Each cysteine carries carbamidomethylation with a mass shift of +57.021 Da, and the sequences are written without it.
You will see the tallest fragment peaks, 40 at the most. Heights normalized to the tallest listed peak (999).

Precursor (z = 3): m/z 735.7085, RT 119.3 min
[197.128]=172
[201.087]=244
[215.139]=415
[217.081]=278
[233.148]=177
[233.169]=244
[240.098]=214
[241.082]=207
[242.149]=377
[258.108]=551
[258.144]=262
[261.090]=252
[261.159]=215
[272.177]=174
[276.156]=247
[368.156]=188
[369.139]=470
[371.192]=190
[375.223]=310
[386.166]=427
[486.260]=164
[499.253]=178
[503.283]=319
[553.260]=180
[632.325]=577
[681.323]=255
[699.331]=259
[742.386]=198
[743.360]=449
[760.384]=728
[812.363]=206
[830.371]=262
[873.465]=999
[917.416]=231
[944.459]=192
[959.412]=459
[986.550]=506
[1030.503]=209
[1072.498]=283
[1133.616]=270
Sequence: EAIQEQMELFLLQEQVEK, probability 0.99
Elemental formula: C97H157N23O33S
Precursor mass error: +0.1 ppm
Share of listed intensity explained: 76%
Organism: Glycine max
Assignments: b2 at 201.087, internal QE-H2O at 240.098, internal IQ at 242.149, internal QE at 258.108, y2-H2O at 258.144, internal ME at 261.090, internal LF at 261.159, y2 at 276.156, internal QEQ-H2O at 368.156, internal IQE at 371.192, y3 at 375.223, internal QEQ at 386.166, y4-NH3 at 486.260, internal IQEQ at 499.253, y4 at 503.283, b5-H2O at 553.260, y5 at 632.325, b6-H2O at 681.323, b6 at 699.331, y6-NH3 at 743.360, y6 at 760.384, b7-H2O at 812.363, b7 at 830.371, y7 at 873.465, b8 at 959.412, y8 at 986.550, b9 at 1072.498, y9 at 1133.616

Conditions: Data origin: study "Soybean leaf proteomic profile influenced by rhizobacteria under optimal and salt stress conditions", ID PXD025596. Organism of origin: Glycine max. Peptides were produced with trypsin as the protease. Measured on Q Exactive HF.